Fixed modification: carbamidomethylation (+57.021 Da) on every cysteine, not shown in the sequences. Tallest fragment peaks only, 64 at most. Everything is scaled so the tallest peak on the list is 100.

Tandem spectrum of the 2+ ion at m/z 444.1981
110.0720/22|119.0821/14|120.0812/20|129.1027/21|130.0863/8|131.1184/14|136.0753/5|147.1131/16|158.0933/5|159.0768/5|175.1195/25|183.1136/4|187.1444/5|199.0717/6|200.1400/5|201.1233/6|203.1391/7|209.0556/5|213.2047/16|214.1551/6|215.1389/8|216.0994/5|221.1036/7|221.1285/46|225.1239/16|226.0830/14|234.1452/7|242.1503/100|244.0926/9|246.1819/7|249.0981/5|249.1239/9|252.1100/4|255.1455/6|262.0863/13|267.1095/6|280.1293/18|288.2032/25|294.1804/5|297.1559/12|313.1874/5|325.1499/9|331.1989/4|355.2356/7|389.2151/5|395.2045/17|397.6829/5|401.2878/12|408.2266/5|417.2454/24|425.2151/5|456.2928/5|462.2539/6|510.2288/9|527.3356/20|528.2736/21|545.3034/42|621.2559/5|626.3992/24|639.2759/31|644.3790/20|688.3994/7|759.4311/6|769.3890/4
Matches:
1. TFEDYGR	near certain
Modifications: none
Calculated monoisotopic mass: 886.3821 Da
Share of listed intensity explained: 20%
Backbone bonds with an ion: 4 of 6
Protein: Aldehyde dehydrogenase family 3 member A2a isoform X1 (aldh3a2a, A0A8M3ASN0)
Residues: 278-284
Protein's organism: Danio rerio
Neutral mass: 886.382 Da
Peak assignments: 120.08: immonium F, 136.08: immonium Y, 158.09: y1-NH3, 175.12: y1, 221.13: a2, 249.12: b2, 395.20: y3, 510.23: y4, 639.28: y5

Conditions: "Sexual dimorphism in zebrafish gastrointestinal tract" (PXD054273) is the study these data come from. Taxon: Danio rerio. Sample conditions: material: gastrointestinal tract. The protease here was trypsin. Setup: Q Exactive HF, HCD.